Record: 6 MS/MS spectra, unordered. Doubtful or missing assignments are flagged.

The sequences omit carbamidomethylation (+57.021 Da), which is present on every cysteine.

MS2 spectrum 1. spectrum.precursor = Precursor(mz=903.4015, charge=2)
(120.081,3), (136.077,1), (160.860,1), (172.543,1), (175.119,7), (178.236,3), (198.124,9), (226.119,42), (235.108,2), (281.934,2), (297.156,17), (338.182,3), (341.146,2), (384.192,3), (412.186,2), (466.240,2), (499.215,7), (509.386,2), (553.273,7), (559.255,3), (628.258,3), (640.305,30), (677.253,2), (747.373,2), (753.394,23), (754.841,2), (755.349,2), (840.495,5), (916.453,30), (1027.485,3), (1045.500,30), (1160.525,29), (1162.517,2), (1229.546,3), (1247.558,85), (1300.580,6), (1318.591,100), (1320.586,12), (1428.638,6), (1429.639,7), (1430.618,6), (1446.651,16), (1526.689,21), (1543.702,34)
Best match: FDPQASDEYLSSQYR [0.99]
Measured neutral mass: 1804.788 Da
Residues the ladder does not order: F1-D2
Fragment assignments: 120.081 -> imm. F, 136.077 -> imm. Y, 175.119 -> y1, 198.124 -> internal PQ-CO, 226.119 -> internal PQ, 235.108 -> a2, 297.156 -> internal PQA, 338.182 -> y2, 341.146 -> internal DPQ, 412.186 -> internal DPQA, 466.240 -> y3, 499.215 -> internal PQASD, 553.273 -> y4, 559.255 -> b5, 628.258 -> internal PQASDE, 640.305 -> y5, 753.394 -> y6, 916.453 -> y7, 1027.485 -> y8-H2O, 1045.500 -> y8, 1160.525 -> y9, 1229.546 -> y10-H2O, 1247.558 -> y10, 1300.580 -> y11-H2O, 1318.591 -> y11, 1428.638 -> y12-H2O, 1429.639 -> y12-H2O M+1, 1446.651 -> y12, 1526.689 -> y13-NH3, 1543.702 -> y13

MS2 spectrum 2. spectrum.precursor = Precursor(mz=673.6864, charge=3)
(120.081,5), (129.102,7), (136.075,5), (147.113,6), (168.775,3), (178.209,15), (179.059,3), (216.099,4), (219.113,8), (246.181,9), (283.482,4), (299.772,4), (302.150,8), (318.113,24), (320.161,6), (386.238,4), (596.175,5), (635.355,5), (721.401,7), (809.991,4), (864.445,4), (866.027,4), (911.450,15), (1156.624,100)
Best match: ADMLFATLPVENKVEDVK [0.90]
Organism: Trichoplusia ni
Measured neutral mass: 2018.037 Da
Residues the ladder does not order: A1-M3, L4-F5, A6-T7, P9-D16
Fragment assignments: 120.081 -> imm. F, 129.102 -> y1-H2O, 147.113 -> y1, 219.113 -> internal FA, 246.181 -> y2, 302.150 -> internal FAT-H2O, 318.113 -> b3, 320.161 -> internal FAT, 635.355 -> y11 2+, 721.401 -> y13 2+, 1156.624 -> y10

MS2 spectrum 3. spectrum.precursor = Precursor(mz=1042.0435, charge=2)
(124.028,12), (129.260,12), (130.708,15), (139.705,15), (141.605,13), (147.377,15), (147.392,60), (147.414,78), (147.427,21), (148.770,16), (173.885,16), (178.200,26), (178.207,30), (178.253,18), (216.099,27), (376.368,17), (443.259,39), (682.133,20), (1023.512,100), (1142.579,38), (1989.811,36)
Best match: SQNVQSVVVTSGPASGAAPAQK [0.60]
Measured neutral mass: 2082.072 Da
Fragment assignments: 216.099 -> b2, 443.259 -> y4, 1023.512 -> y12-H2O, 1142.579 -> y13

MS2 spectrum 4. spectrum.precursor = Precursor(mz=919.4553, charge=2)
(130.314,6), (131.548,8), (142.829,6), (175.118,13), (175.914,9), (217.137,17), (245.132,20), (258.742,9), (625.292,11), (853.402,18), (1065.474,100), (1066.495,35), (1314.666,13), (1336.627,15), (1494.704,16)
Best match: MIVSAGTLPDLDEAYSR [0.90]
Organism: Trichoplusia ni
Measured neutral mass: 1836.896 Da
Residues the ladder does not order: M1-I2, S4-A5, G6-L8, P9-D10, L11-D12, E13-S16
Fragment assignments: 175.118 -> y1, 217.137 -> a2, 245.132 -> b2, 625.292 -> y5, 853.402 -> y7, 1065.474 -> y9, 1336.627 -> y12, 1494.704 -> y14

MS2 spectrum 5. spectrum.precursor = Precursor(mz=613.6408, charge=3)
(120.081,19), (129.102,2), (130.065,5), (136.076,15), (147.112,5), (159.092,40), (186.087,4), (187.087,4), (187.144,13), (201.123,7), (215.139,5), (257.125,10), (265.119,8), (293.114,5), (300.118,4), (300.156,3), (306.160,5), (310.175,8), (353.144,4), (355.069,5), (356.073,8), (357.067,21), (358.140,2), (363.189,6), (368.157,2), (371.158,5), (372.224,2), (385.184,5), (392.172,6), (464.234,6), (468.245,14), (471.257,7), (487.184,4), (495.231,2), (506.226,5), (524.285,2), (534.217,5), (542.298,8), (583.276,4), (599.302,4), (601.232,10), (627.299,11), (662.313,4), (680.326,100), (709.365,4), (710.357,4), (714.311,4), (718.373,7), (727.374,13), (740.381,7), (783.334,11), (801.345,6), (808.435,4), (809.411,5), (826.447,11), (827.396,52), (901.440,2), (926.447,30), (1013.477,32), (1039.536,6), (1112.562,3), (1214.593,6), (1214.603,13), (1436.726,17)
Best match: TLQQAGQVWFPDSAYK [0.99]
Measured neutral mass: 1837.901 Da
Residues the ladder does not order: T1-L2, G6-Q7, S13-A14
Fragment assignments: 120.081 -> imm. F, 129.102 -> y1-H2O, 136.076 -> imm. Y, 147.112 -> y1, 159.092 -> imm. W, 186.087 -> internal GQ, 187.144 -> a2, 215.139 -> b2, 257.125 -> internal QQ, 300.118 -> internal PDS, 310.175 -> y2, 371.158 -> internal PDSA, 385.184 -> internal QQAG, 468.245 -> y4, 471.257 -> b4, 524.285 -> b5-H2O, 534.217 -> internal PDSAY, 542.298 -> b5, 583.276 -> y5, 662.313 -> y6-H2O, 680.326 -> y6, 709.365 -> b7-H2O, 710.357 -> b7-NH3, 727.374 -> b7, 808.435 -> b8-H2O, 809.411 -> b8-NH3, 826.447 -> b8, 827.396 -> y7, 1013.477 -> y8, 1112.562 -> y9

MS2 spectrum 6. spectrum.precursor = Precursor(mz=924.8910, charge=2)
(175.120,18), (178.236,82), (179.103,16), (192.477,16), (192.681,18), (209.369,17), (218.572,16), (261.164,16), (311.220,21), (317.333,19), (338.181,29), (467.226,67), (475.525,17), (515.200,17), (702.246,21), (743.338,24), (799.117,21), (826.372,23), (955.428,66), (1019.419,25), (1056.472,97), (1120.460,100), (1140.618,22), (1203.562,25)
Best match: [-17.0265]-QLENNFTEM[+15.9949]FEEYR [0.90]
Organism: Trichoplusia ni
Measured neutral mass: 1847.767 Da
Residues the ladder does not order: Q1-F6, E8-M9, F10-E11
Fragment assignments: 175.120 -> y1, 338.181 -> y2, 467.226 -> y3, 743.338 -> y5, 826.372 -> y6-CH4SO, 1019.419 -> y7, 1056.472 -> y8-CH4SO, 1120.460 -> y8

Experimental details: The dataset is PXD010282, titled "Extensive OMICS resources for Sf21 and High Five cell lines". Organisms in this study: Spodoptera frugiperda and Trichoplusia ni. Digestion enzyme: trypsin. The peak lists were processed by MaxQuant, which moves fragments of known charge to their 1+ m/z.